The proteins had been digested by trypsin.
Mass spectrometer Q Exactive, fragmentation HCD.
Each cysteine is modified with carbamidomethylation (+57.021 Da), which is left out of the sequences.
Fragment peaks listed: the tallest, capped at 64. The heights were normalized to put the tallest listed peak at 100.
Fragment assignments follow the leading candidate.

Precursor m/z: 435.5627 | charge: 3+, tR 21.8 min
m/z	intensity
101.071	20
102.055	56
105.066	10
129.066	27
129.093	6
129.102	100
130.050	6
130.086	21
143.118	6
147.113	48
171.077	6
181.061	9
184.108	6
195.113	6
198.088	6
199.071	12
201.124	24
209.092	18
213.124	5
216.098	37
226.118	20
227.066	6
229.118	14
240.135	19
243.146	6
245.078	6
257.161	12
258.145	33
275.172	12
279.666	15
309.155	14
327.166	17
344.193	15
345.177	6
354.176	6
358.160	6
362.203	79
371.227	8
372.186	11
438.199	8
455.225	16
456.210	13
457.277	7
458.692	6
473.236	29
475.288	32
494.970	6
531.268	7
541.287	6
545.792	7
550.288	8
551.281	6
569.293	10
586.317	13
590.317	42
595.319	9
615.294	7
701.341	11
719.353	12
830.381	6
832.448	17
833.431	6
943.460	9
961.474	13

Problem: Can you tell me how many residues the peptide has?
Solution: Length: 11 residues.

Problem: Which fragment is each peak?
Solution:
y1 +K 147.113
y2 +Q 275.172
y3 +S 362.203
y4 +L 475.288
y5 +D 590.317
y6 +E 719.353
y7 +L 832.448
y8 +E 961.474
b2 +TN 216.098
b3 +K 344.193
b4 +E 473.236
b5 +L 586.317
b7 +ED 830.381
y1-18 129.102
y1-17 130.086
y2-18 257.161
y2-17 258.145
y3-17 345.177
y4-18 457.277
y6-18 701.341
b2-18 198.088
b2-17 199.071
b3-17 327.166
b4-18 455.225
b4-17 456.210
b5-17 569.293
int(LS) 201.124
int(ED-18) 227.066
int(DL) 229.118
int(NK) 243.146
int(ED) 245.078
int(NKE-18) 354.176
int(LED) 358.160
int(KEL) 371.227
int(NKE) 372.186
imm. Q 101.071
imm. E 102.055

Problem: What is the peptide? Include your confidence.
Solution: TNKELEDLSQK (0.99)

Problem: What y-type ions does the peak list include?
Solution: y1, y2, y3, y4, y5, y6, y7 and y8.